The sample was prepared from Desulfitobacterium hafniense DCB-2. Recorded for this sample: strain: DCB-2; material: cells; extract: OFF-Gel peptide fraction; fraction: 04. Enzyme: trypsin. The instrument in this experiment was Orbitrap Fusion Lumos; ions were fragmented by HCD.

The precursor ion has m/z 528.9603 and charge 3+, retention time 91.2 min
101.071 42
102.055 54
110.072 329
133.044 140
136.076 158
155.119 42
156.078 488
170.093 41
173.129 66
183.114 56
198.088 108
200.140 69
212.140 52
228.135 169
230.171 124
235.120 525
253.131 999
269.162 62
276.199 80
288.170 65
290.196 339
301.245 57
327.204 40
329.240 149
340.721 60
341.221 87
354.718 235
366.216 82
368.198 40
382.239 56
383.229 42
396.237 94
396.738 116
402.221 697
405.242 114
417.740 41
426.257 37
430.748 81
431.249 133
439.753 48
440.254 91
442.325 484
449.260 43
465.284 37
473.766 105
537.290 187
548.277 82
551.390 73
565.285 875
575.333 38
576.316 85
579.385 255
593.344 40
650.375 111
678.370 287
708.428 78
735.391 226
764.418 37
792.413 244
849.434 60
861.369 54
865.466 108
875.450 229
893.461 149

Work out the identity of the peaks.
  156.078 y1 +H
  253.131 y2 +P
  366.216 y3 +I
  465.284 y4 +V
  593.344 y5 +Q
  402.221 b2 +(+229.16)-GD
  565.285 b3 +Y
  678.370 b4 +L
  735.391 b5 +G
  792.413 b6 +G
  893.461 b7 +T
  235.120 y2-H2O
  576.316 y5-NH3
  875.450 b7-H2O
  537.290 a3
  650.375 a4
  764.418 a6
  865.466 a7
  200.140 int(VQ-CO)
  228.135 int(VQ)
  327.204 int(VQV)
  341.221 int(QVI)
  101.071 immonium Q
  110.072 immonium H
  136.076 immonium Y
  230.171 whole tag

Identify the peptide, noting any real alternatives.
(+229.16)-GDYLGGTVQVIPH - 0.99

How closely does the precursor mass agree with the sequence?
Error +5.1 ppm vs. calculated m/z 528.9576.

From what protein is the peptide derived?
CTP synthase (pyrG, Q24MK9), residues 105 to 117.